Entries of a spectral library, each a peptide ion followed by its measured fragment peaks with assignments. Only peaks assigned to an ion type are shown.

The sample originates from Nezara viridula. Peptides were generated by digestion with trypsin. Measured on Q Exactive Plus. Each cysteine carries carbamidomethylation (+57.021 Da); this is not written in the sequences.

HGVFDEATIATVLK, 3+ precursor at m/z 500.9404
110.071:0.19 <imm. H>
120.081:1.00 <imm. F>
129.102:0.33 <y1-H2O>
130.086:0.26 <y1-NH3>
147.113:0.37 <y1>
173.129:0.05 <int TV-CO>
187.144:0.36 <int TI-CO>
195.087:0.07 <b2>
197.129:0.05 <int TI-H2O>
201.124:0.07 <int TV>
215.139:0.13 <int TI>
217.082:0.06 <int DE-CO>
227.065:0.08 <int DE-H2O>
245.076:0.17 <int DE>
260.196:0.28 <y2>
294.155:0.11 <b3>
359.267:0.05 <y3>
385.246:0.04 <int IATV>
441.223:0.14 <b4>
460.311:0.16 <y4>
476.729:0.04 <b9-H2O(2+)>
494.938:0.13 <precursor-H2O(3+)>
513.340:0.05 <y5-H2O>
531.349:0.73 <y5>
556.250:0.45 <b5>
644.433:0.37 <y6>
657.302:0.04 <a6>
667.284:0.06 <b6-H2O>
685.291:0.55 <b6>
745.481:0.36 <y7>
756.327:0.27 <b7>
816.513:0.05 <y8>
839.367:0.20 <b8-H2O>
857.378:0.07 <b8>
Probability correct: 0.99